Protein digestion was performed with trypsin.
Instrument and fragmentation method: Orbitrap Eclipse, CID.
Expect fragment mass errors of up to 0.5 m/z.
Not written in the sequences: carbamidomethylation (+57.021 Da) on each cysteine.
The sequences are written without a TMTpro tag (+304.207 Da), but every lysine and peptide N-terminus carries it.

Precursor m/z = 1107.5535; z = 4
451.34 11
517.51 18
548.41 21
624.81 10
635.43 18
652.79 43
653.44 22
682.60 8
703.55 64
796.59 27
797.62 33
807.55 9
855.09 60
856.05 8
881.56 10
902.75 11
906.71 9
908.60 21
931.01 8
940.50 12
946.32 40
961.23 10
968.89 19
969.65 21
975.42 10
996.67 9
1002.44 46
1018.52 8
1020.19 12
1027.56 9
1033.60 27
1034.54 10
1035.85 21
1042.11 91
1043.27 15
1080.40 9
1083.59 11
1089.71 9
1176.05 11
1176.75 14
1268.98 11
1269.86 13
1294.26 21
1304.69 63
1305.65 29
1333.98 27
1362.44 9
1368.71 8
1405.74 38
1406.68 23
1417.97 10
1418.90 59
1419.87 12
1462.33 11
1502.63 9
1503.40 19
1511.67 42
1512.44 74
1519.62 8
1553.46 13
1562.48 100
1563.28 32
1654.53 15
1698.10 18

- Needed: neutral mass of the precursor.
  4426.185 Da, obtained as 4 × (m/z − 1.00728).

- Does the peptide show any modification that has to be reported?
  No.

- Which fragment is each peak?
  y1: 451.34
y7++: 517.51
y2: 548.41
y3: 635.43
y10++: 652.79
b7++: 682.60
b4 or y11++: 703.55
y13++: 796.59
b9++: 797.62
y5: 807.55
b10++: 855.09
y15++: 881.56
y16++: 946.32
b12++: 961.23
b13++: 1018.52
y7: 1033.60
y7 isotope: 1034.54
b16++: 1176.05
y10: 1304.69
y10 isotope: 1305.65
b19++: 1333.98
b20++: 1362.44
y11: 1405.74
y11 isotope: 1406.68
y25++: 1417.97
b21++: 1418.90
b22++: 1462.33
b23++: 1511.67
b24-H2O++: 1553.46
b24++: 1562.48
b26++: 1654.53
b27++: 1698.10

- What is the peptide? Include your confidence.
  GVELIKDTEDPDDEGEGEEGLSVTPSSPEGDSPK
Confidence: 99%
Could also be: none

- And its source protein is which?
  Protein phosphatase 1 regulatory subunit 3F (PPP1R3F, Q6ZSY5), residues 563 to 596.